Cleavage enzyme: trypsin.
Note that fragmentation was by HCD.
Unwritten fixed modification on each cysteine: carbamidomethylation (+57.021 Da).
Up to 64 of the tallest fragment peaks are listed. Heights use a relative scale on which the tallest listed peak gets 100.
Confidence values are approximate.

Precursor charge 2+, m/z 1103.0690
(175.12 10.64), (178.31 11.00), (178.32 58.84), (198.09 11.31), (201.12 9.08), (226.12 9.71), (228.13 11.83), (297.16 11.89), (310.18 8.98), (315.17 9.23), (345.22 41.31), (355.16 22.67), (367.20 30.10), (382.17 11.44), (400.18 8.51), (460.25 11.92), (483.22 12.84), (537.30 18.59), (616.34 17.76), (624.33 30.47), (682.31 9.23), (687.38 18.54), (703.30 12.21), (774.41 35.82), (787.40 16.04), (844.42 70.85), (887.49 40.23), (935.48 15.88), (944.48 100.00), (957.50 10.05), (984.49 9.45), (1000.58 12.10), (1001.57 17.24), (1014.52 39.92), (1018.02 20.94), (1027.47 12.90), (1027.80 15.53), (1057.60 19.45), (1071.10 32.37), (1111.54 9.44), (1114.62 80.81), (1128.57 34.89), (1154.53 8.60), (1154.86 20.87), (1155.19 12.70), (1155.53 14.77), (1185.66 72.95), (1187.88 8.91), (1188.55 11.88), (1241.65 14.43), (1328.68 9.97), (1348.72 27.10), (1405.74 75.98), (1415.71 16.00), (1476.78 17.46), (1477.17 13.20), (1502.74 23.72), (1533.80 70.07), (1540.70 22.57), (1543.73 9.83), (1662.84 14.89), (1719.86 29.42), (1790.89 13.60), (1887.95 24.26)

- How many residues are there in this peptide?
  Length: 24 residues.

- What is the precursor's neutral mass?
  It comes to 2204.123 Da, via (m/z − 1.00728) × 2.

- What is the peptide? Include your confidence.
  GLFPAGEGAGYAGGILSAGVDGIR
Confidence: firm, 99%

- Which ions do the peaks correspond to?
  175.12 is y1 | 345.22 is y3 | 460.25 is y4 | 616.34 is y6 | 687.38 is y7 | 774.41 is y8 | 887.49 is y9 | 1000.58 is y10 | 1057.60 is y11 | 1114.62 is y12 | 1185.66 is y13 | 1348.72 is y14 | 1405.74 is y15 | 1476.78 is y16 | 1533.80 is y17 | 1662.84 is y18 | 1719.86 is y19 | 1790.89 is y20 | 1887.95 is y21 | 944.48 is y21^2+ | 1018.02 is y22^2+ | 935.48 is y21-18^2+ | 201.12 is internal LS | 226.12 is internal PAG | 228.13 is internal GGI | 315.17 is internal SAGV | 355.16 is internal PAGE | 483.22 is internal PAGEGA

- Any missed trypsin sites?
  None were missed.

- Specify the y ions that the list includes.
  y1, y3, y4, y6, y7, y8, y9, y10, y11, y12, y13, y14, y15, y16, y17, y18, y19, y20, y21 and y22.

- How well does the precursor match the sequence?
  A theoretical m/z of 1103.0686 puts the error at +0.4 ppm.